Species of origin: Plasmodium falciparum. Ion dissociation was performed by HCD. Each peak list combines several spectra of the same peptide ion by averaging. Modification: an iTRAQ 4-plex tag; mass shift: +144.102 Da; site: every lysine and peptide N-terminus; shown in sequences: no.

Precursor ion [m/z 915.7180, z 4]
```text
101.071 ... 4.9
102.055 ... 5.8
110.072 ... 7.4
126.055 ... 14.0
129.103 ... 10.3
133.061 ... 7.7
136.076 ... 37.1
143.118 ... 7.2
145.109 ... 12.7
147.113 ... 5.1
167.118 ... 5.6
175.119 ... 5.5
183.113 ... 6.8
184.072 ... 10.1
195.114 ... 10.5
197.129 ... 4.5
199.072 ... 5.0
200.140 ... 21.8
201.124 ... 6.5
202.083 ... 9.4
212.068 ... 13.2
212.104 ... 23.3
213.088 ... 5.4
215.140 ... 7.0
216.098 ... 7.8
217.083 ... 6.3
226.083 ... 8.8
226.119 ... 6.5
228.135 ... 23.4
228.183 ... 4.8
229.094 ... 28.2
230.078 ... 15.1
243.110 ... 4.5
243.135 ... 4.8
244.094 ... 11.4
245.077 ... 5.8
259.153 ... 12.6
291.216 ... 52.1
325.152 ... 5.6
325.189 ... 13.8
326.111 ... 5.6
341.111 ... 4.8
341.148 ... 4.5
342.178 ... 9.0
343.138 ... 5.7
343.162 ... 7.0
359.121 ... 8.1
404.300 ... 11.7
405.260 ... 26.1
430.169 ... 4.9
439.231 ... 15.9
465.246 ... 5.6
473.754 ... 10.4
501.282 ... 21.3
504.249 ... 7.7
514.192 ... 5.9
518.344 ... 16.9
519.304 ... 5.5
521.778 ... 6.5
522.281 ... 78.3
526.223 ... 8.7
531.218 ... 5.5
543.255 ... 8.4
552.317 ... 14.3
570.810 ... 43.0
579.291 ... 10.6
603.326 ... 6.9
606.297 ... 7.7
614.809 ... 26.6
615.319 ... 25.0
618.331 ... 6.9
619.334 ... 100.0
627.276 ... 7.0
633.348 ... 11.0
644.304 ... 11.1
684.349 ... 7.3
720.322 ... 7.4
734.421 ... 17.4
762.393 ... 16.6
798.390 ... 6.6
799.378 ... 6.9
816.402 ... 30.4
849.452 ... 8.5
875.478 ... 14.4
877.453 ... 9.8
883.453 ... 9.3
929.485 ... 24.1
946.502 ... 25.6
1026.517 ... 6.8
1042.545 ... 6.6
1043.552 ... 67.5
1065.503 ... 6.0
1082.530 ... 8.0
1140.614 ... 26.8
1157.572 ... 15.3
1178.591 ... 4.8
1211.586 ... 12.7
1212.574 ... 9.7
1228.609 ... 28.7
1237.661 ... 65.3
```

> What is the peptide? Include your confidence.
#1 NIENSNLNNAPNINITSNNNIPPPPDTDINK (high, 99%)

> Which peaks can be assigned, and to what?
619.334 = y10(2+); 522.281 = y8(2+); 1237.661 = y10; 291.216 = y1; 570.810 = y9(2+); 816.402 = b6; 1228.609 = b10; 229.094 = int(NN); 1140.614 = y9; 405.260 = y2; 946.502 = y7; 615.319 = b4; 929.485 = b7; 228.135 = int(NL); 212.104 = int(PN); 200.140 = int(NL-CO); 501.282 = b3; 734.421 = y5; 518.344 = y3; 439.231 = int(PNIN); 1157.572 = b9; 552.317 = int(PNINI); 325.189 = int(PNI); 145.109 = tag ion; 1211.586 = b10-NH3; 259.153 = b1; 244.094 = int(EN); 195.114 = int(PP); 473.754 = y7(2+); 184.072 = int(NS-H2O); 1212.574 = b10-NH3 13C; 202.083 = int(NS); 342.178 = int(NLN); 226.083 = int(EN-H2O); 526.223 = int(PPDTD); 849.452 = y6; 216.098 = int(EN-CO); 504.249 = int(PPPPD); 684.349 = b5-H2O; 343.162 = int(DIN); 215.140 = int(IT); 799.378 = b6-NH3; 798.390 = b6-H2O; 217.083 = int(DT); 102.055 = imm(E); 343.138 = int(NNN); 167.118 = int(PP-CO); 213.088 = int(PD); 199.072 = int(DT-H2O); 430.169 = int(SNNN); 243.135 = int(IE); 197.129 = int(IT-H2O)

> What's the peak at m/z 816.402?
The ion b6 accounts for m/z 816.402: the first 6 residues (NIENSN), charge 1+.

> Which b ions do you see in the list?
b1, b3, b4, b6, b7, b9 and b10.